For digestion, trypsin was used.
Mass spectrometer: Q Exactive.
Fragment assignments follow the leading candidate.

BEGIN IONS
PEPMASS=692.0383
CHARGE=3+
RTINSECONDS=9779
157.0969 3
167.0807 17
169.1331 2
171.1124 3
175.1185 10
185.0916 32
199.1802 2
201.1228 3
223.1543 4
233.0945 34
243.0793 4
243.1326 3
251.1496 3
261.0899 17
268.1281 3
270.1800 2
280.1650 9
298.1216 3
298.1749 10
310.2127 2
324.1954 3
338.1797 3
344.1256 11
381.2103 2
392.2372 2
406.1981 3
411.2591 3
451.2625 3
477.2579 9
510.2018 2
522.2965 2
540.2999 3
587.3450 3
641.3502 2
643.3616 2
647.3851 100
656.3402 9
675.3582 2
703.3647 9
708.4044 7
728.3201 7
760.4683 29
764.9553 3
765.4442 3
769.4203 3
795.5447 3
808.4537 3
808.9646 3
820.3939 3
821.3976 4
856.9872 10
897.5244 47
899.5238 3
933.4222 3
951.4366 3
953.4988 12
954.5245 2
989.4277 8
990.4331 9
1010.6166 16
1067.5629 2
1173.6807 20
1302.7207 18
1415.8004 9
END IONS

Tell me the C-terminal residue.
That is arginine (R).

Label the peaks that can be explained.
175.1185 = y1 +R, 338.1797 = y2 +Y, 451.2625 = y3 +I, 647.3851 = y5 +PV, 324.1954 = y5(2+), 760.4683 = y6 +I, 897.5244 = y7 +H, 1010.6166 = y8 +L, 1173.6807 = y9 +Y, 587.3450 = y9(2+), 1302.7207 = y10 +E, 1415.8004 = y11 +L, 708.4044 = y11(2+), 764.9553 = y12(2+) +I, 808.4537 = y13(2+) +S, 856.9872 = y14(2+) +P, 261.0899 = b2 +EM, 643.3616 = y10-NH3(2+), 243.0793 = b2-H2O, 344.1256 = b3-H2O, 233.0945 = a2, 157.0969 = internal-PS-CO, 167.0807 = internal-PS-H2O, 185.0916 = internal-PS, 201.1228 = internal-SI, 223.1543 = internal-LH-CO, 243.1326 = internal-LE, 251.1496 = internal-LH, 280.1650 = internal-PSI-H2O, 298.1749 = internal-PSI, 310.2127 = internal-IPV, 406.1981 = internal-LEY, 411.2591 = internal-PSIL, 540.2999 = internal-PSILE, 703.3647 = internal-PSILEY

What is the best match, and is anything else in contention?
  EMTPSILEYLHIPVIYR, confident

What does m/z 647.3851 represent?
The identity of the m/z 647.3851 peak is y5: the last 5 residues (PVIYR), charge 1+.

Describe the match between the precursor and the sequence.
-1.8 ppm, based on a calculated m/z of 692.0396.

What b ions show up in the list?
b2.